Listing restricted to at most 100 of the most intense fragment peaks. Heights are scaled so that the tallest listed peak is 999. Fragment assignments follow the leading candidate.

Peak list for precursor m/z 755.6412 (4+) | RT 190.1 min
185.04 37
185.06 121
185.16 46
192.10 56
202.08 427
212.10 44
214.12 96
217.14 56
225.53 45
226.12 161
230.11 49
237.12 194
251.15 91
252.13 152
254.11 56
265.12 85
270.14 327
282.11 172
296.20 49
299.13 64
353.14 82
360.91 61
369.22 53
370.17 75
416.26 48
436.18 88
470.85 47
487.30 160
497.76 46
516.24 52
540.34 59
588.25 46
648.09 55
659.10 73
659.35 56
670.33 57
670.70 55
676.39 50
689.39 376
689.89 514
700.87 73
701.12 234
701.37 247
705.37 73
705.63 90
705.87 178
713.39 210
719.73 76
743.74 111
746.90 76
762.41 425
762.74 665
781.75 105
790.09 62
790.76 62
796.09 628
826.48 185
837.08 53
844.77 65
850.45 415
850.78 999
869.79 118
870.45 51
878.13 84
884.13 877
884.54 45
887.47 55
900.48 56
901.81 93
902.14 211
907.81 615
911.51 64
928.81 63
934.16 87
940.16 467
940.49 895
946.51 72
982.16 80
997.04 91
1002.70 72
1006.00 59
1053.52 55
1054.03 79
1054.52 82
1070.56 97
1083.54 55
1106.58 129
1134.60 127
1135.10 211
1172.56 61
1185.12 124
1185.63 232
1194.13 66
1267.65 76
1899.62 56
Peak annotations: y21^3+i = 850.78 | y24^3+i = 940.49 | y22^3 = 884.13 | y19^3+i = 762.74 | y20^3 = 796.09 | y23^3 = 907.81 | y11^2+i = 689.89 | y24^3 = 940.16 | b2 = 202.08 | y19^3 = 762.41 | y21^3 = 850.45 | y11^2 = 689.39 | internal PAT = 270.14 | y20-NH3^2+i = 1185.63 | y19-NH3^2+i = 1135.10 | y6 = 713.39 | internal TY-CO = 237.12 | y7 = 826.48 | y24^4+2i = 705.87 | b3-NH3 = 282.11 | y4 = 487.30 | internal PAT-H2O = 252.13 | y19-NH3^2 = 1134.60 | y20-NH3^2 = 1185.12 | b2-NH3 = 185.06 | y17-NH3^2 = 1070.56 | y16-NH3^2 = 997.04 | y24^4+i = 705.63 | internal TY = 265.12 | b4-NH3 = 353.14 | y17^3 = 719.73 | y12^2 = 746.90 | b4 = 370.17 | y24^4 = 705.37 | y15-NH3^2 = 946.51 | b3 = 299.13 | y16^3 = 670.70 | internal TGA = 230.11 | y3 = 416.26 | internal NP = 212.10
Peptide matches:
1. SNPATYTGAFTFIRDFFTRLPEAQIR, probability 0.99
Elemental formula: C139H207N37O39
Calculated mass: 3018.5352 Da
Matched intensity: 72%
Cleavages seen: 14 of 25
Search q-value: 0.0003
Neutral mass: 3018.536 Da
Order not shown by the fragments: S1-N2, G8-A9, T11-R14, F16-R19, P21-E22, Q24-R26

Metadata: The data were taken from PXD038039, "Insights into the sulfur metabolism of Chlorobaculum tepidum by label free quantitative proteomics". Sample origin: Chlorobaculum tepidum TLS. Digestion of the proteins employed trypsin. Fragment ions were generated by HCD.